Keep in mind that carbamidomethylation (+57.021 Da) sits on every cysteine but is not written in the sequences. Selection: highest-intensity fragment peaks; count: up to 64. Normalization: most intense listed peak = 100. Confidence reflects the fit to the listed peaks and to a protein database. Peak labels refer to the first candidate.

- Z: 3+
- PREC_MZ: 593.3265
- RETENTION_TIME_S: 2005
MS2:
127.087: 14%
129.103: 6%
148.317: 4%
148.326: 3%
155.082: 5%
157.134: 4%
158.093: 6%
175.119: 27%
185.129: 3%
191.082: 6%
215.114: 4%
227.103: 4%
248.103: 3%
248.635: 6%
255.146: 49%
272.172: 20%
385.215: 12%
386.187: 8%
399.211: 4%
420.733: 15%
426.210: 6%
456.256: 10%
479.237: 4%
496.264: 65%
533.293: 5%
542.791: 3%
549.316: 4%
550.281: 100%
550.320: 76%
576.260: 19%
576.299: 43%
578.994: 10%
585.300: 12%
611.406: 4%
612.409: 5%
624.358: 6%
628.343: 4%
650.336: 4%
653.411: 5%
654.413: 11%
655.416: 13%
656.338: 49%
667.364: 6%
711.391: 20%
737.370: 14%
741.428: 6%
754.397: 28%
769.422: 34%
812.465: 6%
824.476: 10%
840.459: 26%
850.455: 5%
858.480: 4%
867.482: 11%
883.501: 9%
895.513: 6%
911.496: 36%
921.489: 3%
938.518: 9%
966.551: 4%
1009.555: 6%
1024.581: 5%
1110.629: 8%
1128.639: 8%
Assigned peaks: b(2)-NH3^2 = 127.087, int(LA-CO) = 157.134, y(1)-NH3 = 158.093, y(1) = 175.119, int(LA) = 185.129, y(4)^2 = 248.635, b(7)^2 = 385.215, y(3) = 399.211, b(8)^2 = 420.733, b(4) = 456.256, y(4)-NH3 = 479.237, y(4) = 496.264, b(5) = 585.300, a(6) = 628.343, y(5)-NH3 = 650.336, b(6) = 656.338, y(5) = 667.364, y(6)-NH3 = 737.370, a(7) = 741.428, y(6) = 754.397, b(7) = 769.422, a(8) = 812.465, b(8) = 840.459, y(7)-NH3 = 850.455, y(7) = 867.482, a(9) = 883.501, b(9) = 911.496, y(8)-NH3 = 921.489, y(8) = 938.518, y(9) = 1009.555, b(10) = 1024.581
Candidate: RLADEALAALSK(carb)PSHR
Assignment confidence: strong, 90%
Mods: carbamylation on K12
Molecular formula: C75H128N26O24
Monoisotopic mass: 1776.9595 Da
Precursor error: -1.0 ppm
Matched intensity: 48%
From protein: ATP synthase subunit b (atpF, A0A0S4KST1)
Observed mass: 1776.958 Da

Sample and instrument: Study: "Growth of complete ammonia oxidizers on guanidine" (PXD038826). Source organism: Candidatus Nitrospira inopinata. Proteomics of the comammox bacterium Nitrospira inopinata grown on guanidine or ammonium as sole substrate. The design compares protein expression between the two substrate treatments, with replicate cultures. Proteolysis was carried out with trypsin. Fragmentation was carried out by HCD, with Q Exactive HF as the instrument.